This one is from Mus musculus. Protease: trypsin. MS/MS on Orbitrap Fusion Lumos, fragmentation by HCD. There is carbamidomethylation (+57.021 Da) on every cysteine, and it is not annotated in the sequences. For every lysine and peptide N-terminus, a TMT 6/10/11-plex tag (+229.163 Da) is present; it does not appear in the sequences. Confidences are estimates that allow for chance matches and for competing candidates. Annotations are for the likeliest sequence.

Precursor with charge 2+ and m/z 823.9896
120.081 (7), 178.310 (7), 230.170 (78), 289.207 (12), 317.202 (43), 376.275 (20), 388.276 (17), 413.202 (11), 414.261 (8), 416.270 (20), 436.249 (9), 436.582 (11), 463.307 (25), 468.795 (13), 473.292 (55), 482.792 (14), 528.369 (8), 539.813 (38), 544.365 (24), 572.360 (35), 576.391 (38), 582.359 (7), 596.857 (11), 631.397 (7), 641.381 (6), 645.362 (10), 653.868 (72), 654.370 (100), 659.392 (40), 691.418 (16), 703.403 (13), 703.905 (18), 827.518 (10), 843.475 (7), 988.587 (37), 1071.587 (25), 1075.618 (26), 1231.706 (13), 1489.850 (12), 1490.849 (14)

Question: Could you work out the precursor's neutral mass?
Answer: Neutral mass: 1645.965 Da; formula: (m/z − 1.00728) × 2.

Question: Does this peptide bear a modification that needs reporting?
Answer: Modifications to report: none.

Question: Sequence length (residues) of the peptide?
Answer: 12 residues in total.

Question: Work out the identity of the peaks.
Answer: 230.170 -> intact tag, 289.207 -> a1+, 317.202 -> b1+, 376.275 -> y1+, 388.276 -> a2+, 413.202 -> int(PSLD), 416.270 -> b2+, 463.307 -> y2+, 473.292 -> b3+, 544.365 -> a4+, 572.360 -> b4+, 576.391 -> y3+, 631.397 -> a5+, 641.381 -> b5-H2O+, 659.392 -> b5+, 691.418 -> y4+, 843.475 -> b7+, 988.587 -> y7+, 1071.587 -> b9+, 1075.618 -> y8+, 1231.706 -> y10+

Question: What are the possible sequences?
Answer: SVGVSPSLDLSK
ID confidence: very strong, 99%

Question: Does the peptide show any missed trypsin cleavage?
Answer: No, none.